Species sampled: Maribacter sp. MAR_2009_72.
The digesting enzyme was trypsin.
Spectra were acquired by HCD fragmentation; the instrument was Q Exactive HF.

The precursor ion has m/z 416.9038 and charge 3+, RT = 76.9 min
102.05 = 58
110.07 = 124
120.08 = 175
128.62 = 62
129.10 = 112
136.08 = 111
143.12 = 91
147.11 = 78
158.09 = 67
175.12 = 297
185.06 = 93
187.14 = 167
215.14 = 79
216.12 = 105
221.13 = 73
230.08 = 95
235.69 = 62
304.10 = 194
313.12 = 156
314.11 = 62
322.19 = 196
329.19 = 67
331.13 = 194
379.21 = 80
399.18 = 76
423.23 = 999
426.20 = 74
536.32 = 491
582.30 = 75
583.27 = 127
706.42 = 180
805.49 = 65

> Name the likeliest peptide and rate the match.
DNTLVGLITFR [firm]

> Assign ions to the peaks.
175.12 (y1), 322.19 (y2), 423.23 (y3), 536.32 (y4), 706.42 (y6), 805.49 (y7), 230.08 (b2), 331.13 (b3), 158.09 (y1-NH3), 313.12 (b3-H2O), 426.20 (b4-H2O), 583.27 (b6-NH3), 187.14 (TL-CO internal), 215.14 (TL internal), 120.08 (imm. F)

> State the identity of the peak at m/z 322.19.
The peak at m/z 322.19 is y2: the last 2 residues (FR), charge 1+.

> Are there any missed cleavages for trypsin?
No missed cleavages.